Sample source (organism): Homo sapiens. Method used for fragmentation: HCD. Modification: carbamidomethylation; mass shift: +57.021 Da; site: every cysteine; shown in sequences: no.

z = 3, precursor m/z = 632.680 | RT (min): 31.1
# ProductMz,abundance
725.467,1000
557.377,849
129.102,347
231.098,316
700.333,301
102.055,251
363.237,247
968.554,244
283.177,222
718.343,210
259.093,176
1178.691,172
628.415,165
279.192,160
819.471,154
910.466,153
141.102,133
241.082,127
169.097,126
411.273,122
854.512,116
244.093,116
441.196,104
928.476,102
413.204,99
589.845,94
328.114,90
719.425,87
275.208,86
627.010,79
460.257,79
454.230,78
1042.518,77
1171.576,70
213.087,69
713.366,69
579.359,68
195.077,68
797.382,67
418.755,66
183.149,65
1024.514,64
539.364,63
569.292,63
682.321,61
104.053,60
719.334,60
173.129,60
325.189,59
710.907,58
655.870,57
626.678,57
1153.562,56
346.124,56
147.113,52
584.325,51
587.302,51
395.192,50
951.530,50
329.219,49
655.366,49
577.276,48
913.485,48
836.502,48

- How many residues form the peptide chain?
  Residues: 17.

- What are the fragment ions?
  y1 +K	147.113
y2 +K	275.208
y5 +PGK	557.377
y5^2+	279.192
y6 +A	628.415
y7 +P	725.467
y7^2+	363.237
y8 +E	854.512
y9 +N	968.554
y11 +PI	1178.691
y11^2+	589.845
y12^2+ +M	655.366
y15^2+ +SIK	819.471
b2 +EE	259.093
b3 +S	346.124
b5 +IK	587.302
b6 +M	718.343
b8 +PI	928.476
b9 +N	1042.518
b10 +E	1171.576
y1-H2O	129.102
y8-H2O	836.502
y8-H2O^2+	418.755
y9-NH3	951.530
y13-NH3^2+	710.907
b2-H2O	241.082
b3-H2O	328.114
b4-H2O	441.196
b5-H2O	569.292
b6-H2O	700.333
b7-H2O	797.382
b8-H2O	910.466
b9-H2O	1024.514
b10-H2O	1153.562
b10-H2O^2+	577.276
a1	102.055
a2	231.098
parent-H2O^3+	626.678
parent-NH3^3+	627.010
PA-CO internal	141.102
PA internal	169.097
NE internal	244.093
PGK internal	283.177
PIN internal	325.189
SIK internal	329.219
EPAP internal	395.192
PGKK internal	411.273
PINE internal	454.230
SIKM internal	460.257
PAPGKK internal	579.359
imm M	104.053
y12^2+ isotope	655.870

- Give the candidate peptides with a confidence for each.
  - EESIKMPINEPAPGKKK, very strong